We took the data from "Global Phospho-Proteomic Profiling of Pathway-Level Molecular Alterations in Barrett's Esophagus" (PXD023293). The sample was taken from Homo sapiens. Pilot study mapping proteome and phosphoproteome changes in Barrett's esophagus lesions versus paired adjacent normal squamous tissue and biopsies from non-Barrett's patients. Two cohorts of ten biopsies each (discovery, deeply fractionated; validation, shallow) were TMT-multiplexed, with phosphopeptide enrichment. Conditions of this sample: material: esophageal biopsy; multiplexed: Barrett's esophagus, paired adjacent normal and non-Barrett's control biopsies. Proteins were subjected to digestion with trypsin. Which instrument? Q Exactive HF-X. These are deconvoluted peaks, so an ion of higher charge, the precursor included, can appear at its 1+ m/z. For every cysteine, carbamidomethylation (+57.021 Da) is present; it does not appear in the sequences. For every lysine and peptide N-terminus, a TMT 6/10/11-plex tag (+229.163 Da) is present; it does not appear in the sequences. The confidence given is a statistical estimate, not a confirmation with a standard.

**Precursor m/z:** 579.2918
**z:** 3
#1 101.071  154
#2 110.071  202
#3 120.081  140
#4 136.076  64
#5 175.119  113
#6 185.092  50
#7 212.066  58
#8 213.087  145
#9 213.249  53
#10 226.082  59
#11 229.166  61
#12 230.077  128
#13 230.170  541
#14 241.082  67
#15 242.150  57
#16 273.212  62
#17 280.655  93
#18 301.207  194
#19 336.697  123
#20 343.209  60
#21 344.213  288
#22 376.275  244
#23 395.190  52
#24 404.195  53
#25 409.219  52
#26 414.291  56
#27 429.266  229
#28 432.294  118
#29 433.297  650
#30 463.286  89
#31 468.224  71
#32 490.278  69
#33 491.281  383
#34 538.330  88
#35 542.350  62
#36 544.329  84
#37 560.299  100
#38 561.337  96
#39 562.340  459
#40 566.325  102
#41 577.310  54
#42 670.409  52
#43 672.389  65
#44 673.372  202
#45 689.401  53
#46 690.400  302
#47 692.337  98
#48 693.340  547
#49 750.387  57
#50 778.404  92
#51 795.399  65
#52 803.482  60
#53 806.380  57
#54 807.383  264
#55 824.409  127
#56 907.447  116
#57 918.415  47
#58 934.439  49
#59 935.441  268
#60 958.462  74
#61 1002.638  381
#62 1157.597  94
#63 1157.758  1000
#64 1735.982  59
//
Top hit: AQHPDYSFGELSR
Reliability: very likely, 90%
Theoretical neutral mass: 1734.8528 Da
Mass error: +0.4 ppm
Matched intensity: 21%
Cleavages seen: 6 of 12
Protein match: Protein polybromo-1 (PBRM1, Q86U86)
Location: 1399-1411
Observed mass: 1734.854 Da
Residues the ladder does not order: P4-D5, S7-S12
Assigned peaks:
Q immonium	101.071
H immonium	110.071
F immonium	120.081
Y immonium	136.076
y1	175.119
whole tag	230.170
a1	273.212
b1	301.207
b2	429.266
a3	538.330
b3	566.325
b5	778.404
y7	795.399
y8	958.462